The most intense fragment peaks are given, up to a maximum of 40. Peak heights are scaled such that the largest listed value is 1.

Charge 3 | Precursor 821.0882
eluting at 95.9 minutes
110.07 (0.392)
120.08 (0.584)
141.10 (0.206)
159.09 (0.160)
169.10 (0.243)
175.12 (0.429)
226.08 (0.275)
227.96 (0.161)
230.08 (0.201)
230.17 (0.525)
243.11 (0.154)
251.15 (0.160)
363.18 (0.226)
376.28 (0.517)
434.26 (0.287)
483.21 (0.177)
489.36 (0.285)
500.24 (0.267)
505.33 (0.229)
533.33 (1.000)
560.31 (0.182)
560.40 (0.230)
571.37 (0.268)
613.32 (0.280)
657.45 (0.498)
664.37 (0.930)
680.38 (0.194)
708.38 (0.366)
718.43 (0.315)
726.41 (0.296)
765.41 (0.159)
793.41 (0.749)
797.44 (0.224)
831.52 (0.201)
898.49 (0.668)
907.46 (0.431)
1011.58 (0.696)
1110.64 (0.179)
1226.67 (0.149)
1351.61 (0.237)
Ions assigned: 175.12 is y1 +R, 363.18 is y3 +GM, 500.24 is y4 +H, 613.32 is y5 +I, 726.41 is y6 +I, 797.44 is y7 +A, 898.49 is y8 +T, 1011.58 is y9 +L, 1110.64 is y10 +V, 434.26 is b2 +[TMT6plex]-FG, 533.33 is b3 +V, 664.37 is b4 +M, 793.41 is b5 +E, 907.46 is b6 +N, 1351.61 is b10, 483.21 is y4-NH3, 505.33 is a3, 765.41 is a5, 230.08 is int. ND, 243.11 is int. NQ, 251.15 is int. IH, 110.07 is Imm-H, 120.08 is Imm-F, 230.17 is cleaved tag
Sequence: [TMT6plex]-FGVMENQSNDVLTAIIHGMR
Estimated confidence: very high, 99%
Runners-up: n/a
Chemical formula: C103[13C]4H174N29[15N]O32S2; Cleavages seen: 14 of 19; Protein: Importin subunit beta (Fs(2)Ket, O18388); Species: Drosophila melanogaster; Measured neutral mass: 2460.243 Da

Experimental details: Organism(s): Drosophila melanogaster. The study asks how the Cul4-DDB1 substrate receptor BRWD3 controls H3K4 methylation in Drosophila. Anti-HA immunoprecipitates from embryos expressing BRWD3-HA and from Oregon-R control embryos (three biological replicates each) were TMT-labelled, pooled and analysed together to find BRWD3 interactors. The proteins underwent trypsin digestion. The fragmentation method was HCD, and the measurements were made on Orbitrap Fusion.